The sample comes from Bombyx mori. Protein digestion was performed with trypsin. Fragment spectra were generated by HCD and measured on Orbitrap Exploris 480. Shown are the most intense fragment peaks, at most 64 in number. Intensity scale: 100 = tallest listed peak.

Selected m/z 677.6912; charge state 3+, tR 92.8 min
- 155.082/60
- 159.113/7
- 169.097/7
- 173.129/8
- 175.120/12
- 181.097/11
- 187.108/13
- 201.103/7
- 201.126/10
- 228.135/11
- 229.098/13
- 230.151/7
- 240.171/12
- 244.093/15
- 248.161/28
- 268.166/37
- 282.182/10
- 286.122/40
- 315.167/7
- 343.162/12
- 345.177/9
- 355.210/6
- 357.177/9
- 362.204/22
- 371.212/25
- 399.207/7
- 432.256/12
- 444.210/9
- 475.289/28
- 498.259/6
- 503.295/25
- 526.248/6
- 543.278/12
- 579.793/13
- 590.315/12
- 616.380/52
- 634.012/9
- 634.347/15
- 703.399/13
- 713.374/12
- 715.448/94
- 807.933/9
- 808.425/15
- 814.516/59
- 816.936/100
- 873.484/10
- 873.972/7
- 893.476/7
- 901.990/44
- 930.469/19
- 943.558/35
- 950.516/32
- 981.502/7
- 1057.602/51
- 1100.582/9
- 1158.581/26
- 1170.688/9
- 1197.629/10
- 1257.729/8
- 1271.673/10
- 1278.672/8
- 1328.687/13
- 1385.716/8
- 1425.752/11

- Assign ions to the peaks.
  {"y(2) +TK": 248.161, "y(3) +N": 362.204, "y(4) +L": 475.289, "y(5) +D": 590.315, "y(6) +I": 703.399, "y(8) +YD": 981.502, "y(11) +PSI": 1278.672, "y(14)++ +PTR": 816.936, "y(15)++ +L": 873.484, "y(16)++ +G": 901.990, "y(17)++ +P": 950.516, "y(17)+++": 634.012, "b(2) +MP": 229.098, "b(3) +G": 286.122, "b(4) +L": 399.207, "b(12)": 1328.687, "y(2)-H2O": 230.151, "y(3)-NH3": 345.177, "y(14)-H2O++": 807.933, "y(14)-NH3++": 808.425, "y(16)-NH3++": 893.476, "a(2)": 201.103, "a(4)": 371.212, "internal-PGL": 268.166, "internal-DLN": 343.162, "internal-PTR": 355.210, "internal-DLNT": 444.210, "y(17)+++ isotope": 634.347}

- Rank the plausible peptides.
  MPGLPTRPSIYDIDLNTK
Estimated probability: 0.99